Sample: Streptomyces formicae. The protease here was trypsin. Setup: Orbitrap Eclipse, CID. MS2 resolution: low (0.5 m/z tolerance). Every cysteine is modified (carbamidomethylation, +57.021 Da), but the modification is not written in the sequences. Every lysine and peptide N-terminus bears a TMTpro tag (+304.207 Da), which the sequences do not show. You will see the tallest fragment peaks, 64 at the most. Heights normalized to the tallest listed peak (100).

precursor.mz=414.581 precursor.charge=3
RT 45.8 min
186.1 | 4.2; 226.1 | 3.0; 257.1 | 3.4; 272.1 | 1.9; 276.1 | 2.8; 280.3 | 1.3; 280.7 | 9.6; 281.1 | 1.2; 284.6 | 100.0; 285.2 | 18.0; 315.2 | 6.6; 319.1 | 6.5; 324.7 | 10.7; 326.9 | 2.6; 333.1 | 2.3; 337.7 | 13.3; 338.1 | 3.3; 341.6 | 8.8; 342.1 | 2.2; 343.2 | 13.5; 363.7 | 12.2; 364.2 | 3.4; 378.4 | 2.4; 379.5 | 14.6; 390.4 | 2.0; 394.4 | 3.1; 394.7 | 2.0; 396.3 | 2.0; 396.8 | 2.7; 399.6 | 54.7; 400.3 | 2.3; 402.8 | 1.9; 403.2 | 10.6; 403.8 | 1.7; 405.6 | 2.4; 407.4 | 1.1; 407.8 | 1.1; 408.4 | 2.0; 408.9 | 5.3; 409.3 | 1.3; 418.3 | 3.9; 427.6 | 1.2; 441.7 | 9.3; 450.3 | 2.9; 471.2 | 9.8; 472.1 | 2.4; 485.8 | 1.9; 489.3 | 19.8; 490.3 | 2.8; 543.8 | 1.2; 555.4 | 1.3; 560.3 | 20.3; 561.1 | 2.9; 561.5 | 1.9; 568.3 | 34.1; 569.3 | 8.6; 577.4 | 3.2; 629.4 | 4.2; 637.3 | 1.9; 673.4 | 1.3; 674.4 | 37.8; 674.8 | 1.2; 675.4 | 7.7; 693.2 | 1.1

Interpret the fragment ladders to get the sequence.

The precursor ion at m/z 414.581 carries charge 3+, so its neutral mass is 1240.721 Da.

y ladder, read from the C-terminal end, beginning with water plus a proton (19.018):
y ion 343.2: +324.2 = a gap, not read here
y ion 471.2: +128.0 = Q
y ion 568.3: +97.1 = P
Remaining mass between the last y ion and MH+: 673.4 = a gap, not read here

b series (read from the N-terminus; start 1.007, a proton):
b1 418.3: +417.3 = L/I with the terminal +304.21
b2 489.3: +71.0 = A
b3 560.3: +71.0 = A
b4 674.4: +114.1 = N

Partial sequence: LAANPQ<324.2>. Read L as L or I.

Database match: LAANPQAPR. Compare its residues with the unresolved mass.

Gap 324.2 -> APR (324.191)
The whole peptide comes to 1240.721 Da, against 1240.721 measured.

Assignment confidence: high
Ions assigned:
| m/z | ion |
|---|---|
| 343.2 | y(3) |
| 471.2 | y(4) |
| 568.3 | y(5) |
| 284.6 | y(5)^2 |
| 341.6 | y(6)^2 |
| 418.3 | b(1) |
| 489.3 | b(2) |
| 560.3 | b(3) |
| 280.7 | b(3)^2 |
| 674.4 | b(4) |
| 337.7 | b(4)^2 |
| 450.3 | b(6)^2 |
| 441.7 | b(6)-18^2 or b(6)-17^2 |
| 472.1 | y(4) 13C |
| 490.3 | b(2) 13C |
| 561.1 | b(3) 13C |
| 569.3 | y(5) 13C |